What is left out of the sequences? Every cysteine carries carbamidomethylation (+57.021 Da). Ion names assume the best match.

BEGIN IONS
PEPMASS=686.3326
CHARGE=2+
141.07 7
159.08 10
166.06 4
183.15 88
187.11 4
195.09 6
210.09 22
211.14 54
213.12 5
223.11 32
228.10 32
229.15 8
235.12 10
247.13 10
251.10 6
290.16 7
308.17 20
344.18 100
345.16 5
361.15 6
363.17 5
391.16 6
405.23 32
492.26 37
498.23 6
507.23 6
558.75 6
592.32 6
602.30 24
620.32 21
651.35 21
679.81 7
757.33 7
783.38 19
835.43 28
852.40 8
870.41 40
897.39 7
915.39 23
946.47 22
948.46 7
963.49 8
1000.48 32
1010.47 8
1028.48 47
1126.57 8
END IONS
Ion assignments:
* 247.13 = y2 +ID
* 344.18 = y3 +P
* 651.35 = y6 +HGI
* 835.43 = y8 +SP
* 963.49 = y9 +Q
* 159.08 = b2 +GT
* 915.39 = b9
* 1028.48 = b10 +I
* 946.47 = y9-NH3
* 141.07 = b2-H2O
* 228.10 = b3-H2O
* 391.16 = b4-H2O
* 897.39 = b9-H2O
* 1010.47 = b10-H2O
* 1000.48 = a10
* 308.17 = int HGI
* 405.23 = int PHGI
Interpretation: GTSYQSPHGIPID (99%)
Bond coverage: 7 of 12
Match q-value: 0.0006
Protein: RuvB-like 2 (Ruvbl2, Q9WTM5)

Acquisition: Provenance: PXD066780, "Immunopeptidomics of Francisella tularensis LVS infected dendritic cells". No protease was used to prepare these peptides. Measurements were performed with Q Exactive as the instrument.